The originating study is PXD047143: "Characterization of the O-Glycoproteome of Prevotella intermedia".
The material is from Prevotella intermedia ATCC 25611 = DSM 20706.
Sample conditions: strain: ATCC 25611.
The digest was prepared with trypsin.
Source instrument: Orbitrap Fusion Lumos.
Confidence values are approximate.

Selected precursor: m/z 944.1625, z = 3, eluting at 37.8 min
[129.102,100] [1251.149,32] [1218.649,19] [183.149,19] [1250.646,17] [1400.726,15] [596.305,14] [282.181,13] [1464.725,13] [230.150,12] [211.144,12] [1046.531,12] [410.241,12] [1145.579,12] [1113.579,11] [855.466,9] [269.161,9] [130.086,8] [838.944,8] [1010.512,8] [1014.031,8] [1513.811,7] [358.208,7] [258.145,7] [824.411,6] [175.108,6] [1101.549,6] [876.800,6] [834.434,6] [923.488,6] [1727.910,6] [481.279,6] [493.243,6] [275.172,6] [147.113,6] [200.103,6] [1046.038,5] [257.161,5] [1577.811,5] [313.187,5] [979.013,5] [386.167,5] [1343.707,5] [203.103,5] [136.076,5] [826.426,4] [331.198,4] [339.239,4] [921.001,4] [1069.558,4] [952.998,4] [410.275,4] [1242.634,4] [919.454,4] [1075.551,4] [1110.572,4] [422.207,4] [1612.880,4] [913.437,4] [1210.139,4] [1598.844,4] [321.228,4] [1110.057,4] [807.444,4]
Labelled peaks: {"147.113": "y1", "275.172": "y2", "422.207": "y3", "493.243": "y4", "919.454": "y8", "1075.551": "y9", "1464.725": "y13", "1577.811": "y14", "838.944": "y15²⁺", "952.998": "y17²⁺", "1010.512": "y18²⁺", "1046.038": "y19²⁺", "1110.057": "y20²⁺", "1145.579": "y21²⁺", "1250.646": "y23²⁺", "876.800": "y24³⁺", "203.103": "b2", "331.198": "b3", "129.102": "y1-H2O", "130.086": "y1-NH3", "257.161": "y2-H2O", "258.145": "y2-NH3", "358.208": "y3-CH4SO", "1343.707": "y12-CH4SO", "1400.726": "y13-CH4SO", "1513.811": "y14-CH4SO", "1612.880": "y15-CH4SO", "1727.910": "y16-CH4SO", "921.001": "y17-CH4SO²⁺", "1014.031": "y19-CH4SO²⁺", "1101.549": "y20-NH3²⁺", "1113.579": "y21-CH4SO²⁺", "1218.649": "y23-CH4SO²⁺", "313.187": "b3-H2O", "410.241": "b4-H2O", "175.108": "a2", "282.181": "int PIA", "339.239": "int KPI", "386.167": "int AQAD", "410.275": "int KPIA", "481.279": "int PIAQA", "596.305": "int PIAQAD", "1046.531": "y19²⁺+i", "1251.149": "y23²⁺+i"}
Peptide call: TTKPIAQADIDVLGGQFRPVTEAM(+15.99)QK (confident, 99%)
PTMs: oxidation on M24
Calculated monoisotopic mass: 2829.4695 Da
Error: -1.3 ppm
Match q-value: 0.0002
Precursor neutral mass: 2829.466 Da
Cleavage: one end was not made by the enzyme
Order not fixed by the main ion series: P4-I5, I10-D11, G14-F17, P19-E22